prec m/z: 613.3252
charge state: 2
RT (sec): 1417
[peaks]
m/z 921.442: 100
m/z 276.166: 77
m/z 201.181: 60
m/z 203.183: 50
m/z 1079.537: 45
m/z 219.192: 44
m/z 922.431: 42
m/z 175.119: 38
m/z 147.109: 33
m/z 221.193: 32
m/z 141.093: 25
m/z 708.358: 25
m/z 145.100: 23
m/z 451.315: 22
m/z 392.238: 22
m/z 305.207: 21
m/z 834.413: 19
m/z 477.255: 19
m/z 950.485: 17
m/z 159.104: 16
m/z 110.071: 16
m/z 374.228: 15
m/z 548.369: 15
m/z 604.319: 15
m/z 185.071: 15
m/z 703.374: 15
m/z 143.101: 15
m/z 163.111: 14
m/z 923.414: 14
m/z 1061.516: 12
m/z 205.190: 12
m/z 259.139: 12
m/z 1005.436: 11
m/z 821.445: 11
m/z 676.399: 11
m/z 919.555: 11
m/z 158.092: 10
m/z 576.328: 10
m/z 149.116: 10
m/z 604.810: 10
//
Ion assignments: 175.12 y1 +R, 276.17 y2 +T, 703.37 y6, 834.41 y7 +M, 392.24 b1 +[iTRAQ8plex]-S, 708.36 b4 +MGQ, 821.45 b5 +I, 950.49 b6 +E, 158.09 y1-NH3, 259.14 y2-NH3, 604.32 precursor-H2O²⁺, 604.81 precursor-NH3²⁺
Match: [iTRAQ8plex]-SMGQIETR
Conf.: 99%
Could also be: none in contention
Modifications: an iTRAQ 8-plex tag on the N-terminus; Cleavages seen: 6 of 7; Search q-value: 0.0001; From protein: Dipeptidyl peptidase 1 (C7M84_019188, A0A423SFG7); Residues: 252-259; Species: Penaeus vannamei; Observed mass: 1224.636 Da; Order taken from the database: G3-Q4

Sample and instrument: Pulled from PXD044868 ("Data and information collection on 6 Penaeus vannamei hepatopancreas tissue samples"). Organism(s): Penaeus vannamei. Recorded for this sample: material: hepatopancreas; treatment: white spot syndrome virus infection; time: 12 h post infection. The digestion used trypsin. Spectra from Q Exactive HF.